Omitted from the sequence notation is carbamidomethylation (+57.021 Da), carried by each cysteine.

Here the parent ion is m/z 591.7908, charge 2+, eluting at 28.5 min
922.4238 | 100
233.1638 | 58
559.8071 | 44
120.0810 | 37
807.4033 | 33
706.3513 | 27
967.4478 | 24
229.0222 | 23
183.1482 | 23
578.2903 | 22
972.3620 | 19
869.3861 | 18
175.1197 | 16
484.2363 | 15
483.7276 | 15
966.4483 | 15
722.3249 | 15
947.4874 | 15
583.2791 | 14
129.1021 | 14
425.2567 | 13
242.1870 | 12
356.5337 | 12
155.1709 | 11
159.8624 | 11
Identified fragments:
- 175.1197: y1 +R
- 578.2903: y5
- 807.4033: y7 +TQ
- 922.4238: y8 +D
- 706.3513: b6
- 233.1638: a2
- 583.2791: prec-NH3^2+
- 120.0810: imm(F)
Best hit: FIDTQTSQSR (99%)
Modifications: none | Monoisotopic mass: 1181.5677 Da | Mass error: -0.5 ppm | Intensity explained: 51% | Cleavages seen: 5 of 9 | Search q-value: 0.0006 | Protein match: Protein unc-13 homolog C (UNC13C, Q8NB66) | Precursor neutral mass: 1181.567 Da

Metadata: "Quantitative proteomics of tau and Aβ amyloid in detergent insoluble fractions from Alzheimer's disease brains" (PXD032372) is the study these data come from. Taxon: Homo sapiens. Recorded for this sample: material: frontal cortex; clinical group: Alzheimer's disease. Protein digestion was performed with trypsin. The instrument in this experiment was Orbitrap Eclipse; ions were fragmented by HCD.